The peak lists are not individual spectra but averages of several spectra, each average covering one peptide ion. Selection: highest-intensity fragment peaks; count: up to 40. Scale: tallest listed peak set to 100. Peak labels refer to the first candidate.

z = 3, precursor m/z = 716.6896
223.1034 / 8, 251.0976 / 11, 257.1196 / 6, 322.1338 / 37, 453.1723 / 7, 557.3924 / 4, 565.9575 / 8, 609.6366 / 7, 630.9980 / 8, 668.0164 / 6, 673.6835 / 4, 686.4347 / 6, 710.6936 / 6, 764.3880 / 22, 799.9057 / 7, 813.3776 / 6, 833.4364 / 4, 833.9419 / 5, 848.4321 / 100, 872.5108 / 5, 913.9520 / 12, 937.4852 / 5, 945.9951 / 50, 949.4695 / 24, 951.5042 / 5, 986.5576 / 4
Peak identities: [(951.5042, "y8"), (764.3880, "y13^2+"), (799.9057, "y14^2+ +A"), (848.4321, "y15^2+ +P"), (913.9520, "y16^2+ +M"), (609.6366, "y16^3+"), (949.4695, "y17^2+ +A"), (251.0976, "b2 +SY"), (322.1338, "b3 +A"), (453.1723, "b4 +M"), (223.1034, "a2")]
Best hit: SYAMPAPNLDHSFSTIQLR 0.90
PTMs: none
Chemical formula: C95H146N26O29S
Monoisotopic mass: 2147.0470 Da
Bonds covered: 6 of 18

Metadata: Source organism: Zea mays. These are CID spectra.